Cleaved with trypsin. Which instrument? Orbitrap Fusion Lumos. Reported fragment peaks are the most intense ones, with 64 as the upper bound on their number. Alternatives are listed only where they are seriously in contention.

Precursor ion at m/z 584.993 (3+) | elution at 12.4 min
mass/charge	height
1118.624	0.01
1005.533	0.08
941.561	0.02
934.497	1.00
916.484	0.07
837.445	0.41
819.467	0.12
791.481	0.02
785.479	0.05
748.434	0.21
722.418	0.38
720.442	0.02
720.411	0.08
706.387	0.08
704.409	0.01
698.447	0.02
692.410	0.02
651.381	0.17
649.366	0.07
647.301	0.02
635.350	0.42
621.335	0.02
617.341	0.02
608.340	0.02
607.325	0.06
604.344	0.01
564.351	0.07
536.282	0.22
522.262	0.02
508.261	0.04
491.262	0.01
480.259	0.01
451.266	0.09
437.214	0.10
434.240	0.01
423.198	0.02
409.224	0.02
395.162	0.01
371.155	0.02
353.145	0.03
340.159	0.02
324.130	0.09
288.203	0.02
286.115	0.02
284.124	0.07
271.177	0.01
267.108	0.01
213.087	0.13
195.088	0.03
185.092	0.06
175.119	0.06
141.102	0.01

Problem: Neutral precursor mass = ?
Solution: (m/z − 1.00728) × 3 = 1751.957 Da.

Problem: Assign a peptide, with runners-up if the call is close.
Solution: GHEIVVLAPDASLYIR
Estimated confidence: 0.99

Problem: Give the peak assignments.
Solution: 175.119 y_1; 288.203 y_2; 451.266 y_3; 564.351 y_4; 651.381 y_5; 722.418 y_6; 837.445 y_7; 934.497 y_8; 1005.533 y_9; 1118.624 y_10; 195.088 b_2; 324.130 b_3; 437.214 b_4; 536.282 b_5; 635.350 b_6; 748.434 b_7; 819.467 b_8; 271.177 y_2-NH3; 434.240 y_3-NH3; 704.409 y_6-H2O; 916.484 y_8-H2O; 617.341 b_6-H2O; 720.442 a_7; 791.481 a_8; 185.092 internal PD-CO; 213.087 internal PD; 267.108 internal HE; 284.124 internal APD; 371.155 internal PDAS; 647.301 internal PDASLY

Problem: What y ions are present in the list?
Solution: y1, y2, y3, y4, y5, y6, y7, y8, y9 and y10.

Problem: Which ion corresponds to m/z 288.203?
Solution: That's y_2 at m/z 288.203, in other words the last 2 residues (IR), charge 1+.

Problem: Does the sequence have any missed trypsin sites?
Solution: No site was missed.

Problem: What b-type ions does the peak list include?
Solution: b2, b3, b4, b5, b6, b7 and b8.